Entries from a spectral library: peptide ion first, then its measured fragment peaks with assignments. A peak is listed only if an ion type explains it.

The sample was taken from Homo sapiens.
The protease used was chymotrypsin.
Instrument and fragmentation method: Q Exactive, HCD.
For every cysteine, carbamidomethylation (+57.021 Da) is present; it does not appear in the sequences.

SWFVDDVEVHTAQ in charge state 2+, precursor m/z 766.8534
120.081;19% [immonium F]
130.050;4% [y1-NH3]
147.076;8% [y1]
159.092;3% [immonium W]
219.149;16% [FV-CO internal]
237.135;3% [VH internal]
239.113;7% [HT internal]
246.124;52% [a2]
247.144;5% [FV internal]
274.118;100% [b2]
330.129;2% [VDD internal]
362.171;4% [FVD internal]
366.177;2% [EVH internal]
421.186;30% [b3]
438.209;8% [y4-H2O]
456.220;32% [y4]
459.173;3% [DDVE internal]
477.197;4% [FVDD internal]
520.253;4% [b4]
537.278;2% [y5-H2O]
538.258;2% [y5-NH3]
555.288;10% [y5]
666.321;3% [y6-H2O]
684.330;11% [y6]
783.398;7% [y7]
849.372;5% [b7]
898.425;8% [y8]
995.439;6% [y9-H2O]
1013.452;29% [y9]
1094.507;4% [y10-H2O]
1112.521;19% [y10]
1241.577;4% [y11-H2O]
1259.590;20% [y11]
Reliability: 99%

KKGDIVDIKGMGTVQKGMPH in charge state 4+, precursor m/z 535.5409
129.102;100% [b2++]
156.077;18% [y1]
201.123;5% [TV internal]
235.119;12% [y2-H2O]
242.186;4% [IK internal]
253.130;32% [y2]
286.141;4% [GDI internal]
340.664;5% [y6-NH3++]
424.218;12% [y12+++]
429.247;4% [b4]
441.191;15% [y4]
461.910;8% [y13+++]
477.745;4% [y9++]
531.284;6% [precursor-NH3++++]
569.284;12% [y5]
571.776;24% [y11++]
628.325;9% [y18+++]
635.823;14% [y12++]
641.398;8% [b6]
663.365;4% [b13-H2O++]
671.021;5% [y19+++]
671.350;9% [y19+++ isotope]
672.364;8% [b13++]
680.317;6% [y6-NH3]
697.346;5% [y6]
712.894;4% [b14-H2O++]
749.876;4% [y14++]
750.378;5% [y14++ isotope]
756.425;22% [b7]
869.507;9% [b8]
954.480;5% [y9]
Reliability: 99%